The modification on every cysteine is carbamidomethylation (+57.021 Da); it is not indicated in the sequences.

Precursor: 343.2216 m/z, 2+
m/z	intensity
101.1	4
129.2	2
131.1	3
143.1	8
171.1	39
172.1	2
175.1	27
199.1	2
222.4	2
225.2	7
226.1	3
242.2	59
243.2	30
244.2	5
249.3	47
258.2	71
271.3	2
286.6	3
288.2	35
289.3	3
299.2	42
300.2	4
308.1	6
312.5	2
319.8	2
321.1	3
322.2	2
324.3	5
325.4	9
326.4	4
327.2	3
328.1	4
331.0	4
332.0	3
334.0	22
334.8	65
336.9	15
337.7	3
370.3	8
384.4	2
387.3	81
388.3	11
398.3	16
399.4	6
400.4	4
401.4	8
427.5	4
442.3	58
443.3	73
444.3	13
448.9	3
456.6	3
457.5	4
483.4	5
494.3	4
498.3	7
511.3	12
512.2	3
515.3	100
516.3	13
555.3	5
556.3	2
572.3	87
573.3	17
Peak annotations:
175.1  y1+
288.2  y2+
387.3  y3+
444.3  y4+
515.3  y5+
258.2  y5++
171.1  b2+
242.2  b3+
299.2  b4+
398.3  b5+
511.3  b6+
143.1  a2+
483.4  a6+
334.0  p-H2O++
388.3  y3+ 13C
399.4  b5+ 13C
512.2  b6+ 13C
516.3  y5+ 13C
Assignment: AVAGVLR
Est. probability: 99%
Modifications: none
Calculated monoisotopic mass: 684.4283 Da
Bond coverage: 5 of 6
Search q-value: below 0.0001
Precursor neutral mass: 684.429 Da
Order not shown by the fragments: A1-V2

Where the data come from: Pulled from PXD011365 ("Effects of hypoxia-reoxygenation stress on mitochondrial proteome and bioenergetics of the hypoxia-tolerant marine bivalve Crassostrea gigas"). The specimen is from Magallana gigas. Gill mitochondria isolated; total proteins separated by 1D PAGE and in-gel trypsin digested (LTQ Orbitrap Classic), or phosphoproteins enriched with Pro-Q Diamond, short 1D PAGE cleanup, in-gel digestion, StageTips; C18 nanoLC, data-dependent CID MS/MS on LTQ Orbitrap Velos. Sample conditions: material: gill mitochondria; extract: phosphoprotein-enriched mitochondrial proteins. The peptides come from proteins digested with trypsin. The fragment scans are low resolution (about ±0.5 m/z).